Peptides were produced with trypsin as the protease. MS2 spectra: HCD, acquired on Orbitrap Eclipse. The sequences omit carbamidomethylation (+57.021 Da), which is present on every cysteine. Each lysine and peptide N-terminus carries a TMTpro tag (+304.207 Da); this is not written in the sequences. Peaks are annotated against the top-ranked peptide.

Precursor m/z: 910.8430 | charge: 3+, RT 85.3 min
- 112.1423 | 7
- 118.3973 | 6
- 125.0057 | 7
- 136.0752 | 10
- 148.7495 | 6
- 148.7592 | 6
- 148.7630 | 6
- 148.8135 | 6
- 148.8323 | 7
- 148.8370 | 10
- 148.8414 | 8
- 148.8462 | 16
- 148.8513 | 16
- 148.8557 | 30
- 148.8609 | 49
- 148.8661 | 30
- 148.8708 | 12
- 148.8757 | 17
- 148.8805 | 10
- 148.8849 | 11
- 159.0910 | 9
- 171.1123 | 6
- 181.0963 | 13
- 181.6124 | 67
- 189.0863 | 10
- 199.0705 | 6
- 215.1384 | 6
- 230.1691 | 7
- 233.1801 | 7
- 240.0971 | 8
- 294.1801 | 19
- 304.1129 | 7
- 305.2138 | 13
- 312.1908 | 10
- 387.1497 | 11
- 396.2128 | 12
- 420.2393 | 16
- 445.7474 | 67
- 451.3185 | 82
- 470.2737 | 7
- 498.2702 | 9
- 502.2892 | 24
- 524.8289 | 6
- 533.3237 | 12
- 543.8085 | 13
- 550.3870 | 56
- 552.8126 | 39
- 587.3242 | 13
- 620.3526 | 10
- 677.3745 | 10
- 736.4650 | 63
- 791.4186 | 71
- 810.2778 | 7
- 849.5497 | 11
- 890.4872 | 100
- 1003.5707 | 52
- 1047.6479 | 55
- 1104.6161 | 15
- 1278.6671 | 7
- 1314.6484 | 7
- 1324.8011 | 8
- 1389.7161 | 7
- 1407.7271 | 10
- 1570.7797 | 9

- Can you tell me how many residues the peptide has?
  The peptide is 19 residues long.

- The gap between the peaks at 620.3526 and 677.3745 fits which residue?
  Here the gap is 57.0219, a match for glycine (G) with its residue mass of 57.0215.

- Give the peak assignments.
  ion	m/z
y1+ +K	451.3185
y2+ +V	550.3870
y3+ +W	736.4650
y4+ +L	849.5497
y6+ +PT	1047.6479
b1+ +D	420.2393
b2+ +L	533.3237
b3+ +S	620.3526
b4+ +G	677.3745
b5+ +N	791.4186
b6+ +V	890.4872
b7+ +I	1003.5707
b8+ +T	1104.6161
b11+ +SSE	1407.7271
b12+ +Y	1570.7797
b11-H2O+	1389.7161
int(TS)	189.0863
int(IT)	215.1384
int(LPT-H2O)	294.1801
int(SSE)	304.1129
int(LPT)	312.1908
int(PTLW)	498.2702
immonium Y	136.0752
immonium W	159.0910
tag ion	305.2138

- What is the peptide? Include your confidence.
    DLSGNVITSSEYLPTLWVK [0.99]